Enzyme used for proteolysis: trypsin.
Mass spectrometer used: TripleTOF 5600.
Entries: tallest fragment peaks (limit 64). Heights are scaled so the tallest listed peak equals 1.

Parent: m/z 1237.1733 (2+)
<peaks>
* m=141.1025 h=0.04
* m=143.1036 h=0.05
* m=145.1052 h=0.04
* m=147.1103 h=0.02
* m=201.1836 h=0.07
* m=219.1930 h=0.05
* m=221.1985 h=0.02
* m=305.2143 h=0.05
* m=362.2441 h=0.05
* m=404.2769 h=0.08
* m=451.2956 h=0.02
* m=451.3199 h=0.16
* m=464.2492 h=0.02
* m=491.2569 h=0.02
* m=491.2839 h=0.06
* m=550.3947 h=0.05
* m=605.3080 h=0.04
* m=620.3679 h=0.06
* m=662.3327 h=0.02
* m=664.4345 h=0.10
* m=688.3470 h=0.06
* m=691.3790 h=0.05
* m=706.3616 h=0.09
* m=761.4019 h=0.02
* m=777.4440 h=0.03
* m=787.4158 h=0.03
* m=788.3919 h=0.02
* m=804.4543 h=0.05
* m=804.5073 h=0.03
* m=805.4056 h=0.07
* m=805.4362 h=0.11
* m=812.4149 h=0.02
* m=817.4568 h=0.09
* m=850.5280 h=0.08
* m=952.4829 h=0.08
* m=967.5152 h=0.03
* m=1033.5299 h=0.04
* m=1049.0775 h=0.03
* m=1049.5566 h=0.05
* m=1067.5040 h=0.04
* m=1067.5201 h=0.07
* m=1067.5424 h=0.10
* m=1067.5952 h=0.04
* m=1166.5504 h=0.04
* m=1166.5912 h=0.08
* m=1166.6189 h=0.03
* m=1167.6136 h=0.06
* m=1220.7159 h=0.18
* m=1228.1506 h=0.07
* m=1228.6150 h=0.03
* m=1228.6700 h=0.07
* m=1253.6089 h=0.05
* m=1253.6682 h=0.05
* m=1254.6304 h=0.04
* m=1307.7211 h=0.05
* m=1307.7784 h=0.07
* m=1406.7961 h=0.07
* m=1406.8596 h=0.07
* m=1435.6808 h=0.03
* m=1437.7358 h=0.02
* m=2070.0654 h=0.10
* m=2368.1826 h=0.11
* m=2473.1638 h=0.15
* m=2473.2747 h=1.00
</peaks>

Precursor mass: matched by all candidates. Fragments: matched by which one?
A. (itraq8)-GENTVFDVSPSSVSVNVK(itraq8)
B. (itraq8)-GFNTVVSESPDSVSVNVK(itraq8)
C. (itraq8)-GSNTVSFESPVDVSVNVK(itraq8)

The answer is A, (itraq8)-GENTVFDVSPSSVSVNVK(itraq8). Compare the matched b and y ions: 15 for A, 5 for B and 4 for C.

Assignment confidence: 99%
Ion assignments: {"451.3199": "y1", "550.3947": "y2", "664.4345": "y3", "850.5280": "y5", "1220.7159": "y9", "1307.7211": "y10", "1406.7961": "y11", "491.2839": "b2", "605.3080": "b3", "706.3616": "b4", "805.4362": "b5", "1067.5201": "b7", "1166.5912": "b8", "1253.6089": "b9", "1437.7358": "b11", "688.3470": "b4-H2O", "787.4158": "b5-H2O", "777.4440": "a5", "1228.1506": "precursor-H2O++", "1228.6700": "precursor-NH3++", "305.2143": "cleaved tag"}